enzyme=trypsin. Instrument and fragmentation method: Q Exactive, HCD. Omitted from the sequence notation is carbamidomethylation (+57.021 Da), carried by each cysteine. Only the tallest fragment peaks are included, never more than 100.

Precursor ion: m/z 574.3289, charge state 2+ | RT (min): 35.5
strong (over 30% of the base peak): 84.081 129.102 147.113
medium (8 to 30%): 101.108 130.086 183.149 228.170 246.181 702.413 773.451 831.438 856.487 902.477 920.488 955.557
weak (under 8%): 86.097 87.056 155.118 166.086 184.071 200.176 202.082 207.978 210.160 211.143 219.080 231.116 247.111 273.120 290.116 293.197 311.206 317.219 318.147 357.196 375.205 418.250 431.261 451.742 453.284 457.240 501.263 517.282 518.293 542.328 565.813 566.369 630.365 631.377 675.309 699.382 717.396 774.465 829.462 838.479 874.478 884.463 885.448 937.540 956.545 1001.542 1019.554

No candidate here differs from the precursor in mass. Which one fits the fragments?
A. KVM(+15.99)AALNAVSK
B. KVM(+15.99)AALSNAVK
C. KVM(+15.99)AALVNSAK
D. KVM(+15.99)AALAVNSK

B

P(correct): 0.99
Peak assignments:
imm(K-NH3) 84.08
imm(L/I) 86.10
imm(N) 87.06
a1 101.11
y1-H2O 129.10
y1-NH3 130.09
y1 147.11
int. SN-H2O 184.07
a2 200.18
int. SN 202.08
b2-H2O 210.16
b2-NH3 211.14
int. M(+15.99)A 219.08
b2 228.17
y2 246.18
int. VM(+15.99) 247.11
int. SNA 273.12
int. M(+15.99)AA 290.12
b3-CH4SO 311.21
y3 317.22
int. VM(+15.99)A 318.15
b3-H2O 357.20
b3 375.21
y4 431.26
b9^2 451.74
b5-CH4SO 453.28
y5-NH3 501.26
b5 517.28
y5 518.29
precursor-CH4SO^2 542.33
precursor-NH3^2 565.81
b6-CH4SO 566.37
b6 630.37
y6 631.38
b7-H2O 699.38
y7 702.41
b7 717.40
y8 773.45
b8 831.44
b9-CH4SO 838.48
y9-CH4SO 856.49
a9 874.48
b9-H2O 884.46
b9-NH3 885.45
b9 902.48
y9 920.49
b10-CH4SO 937.54
y10-CH4SO 955.56
b10 1001.54
y10 1019.55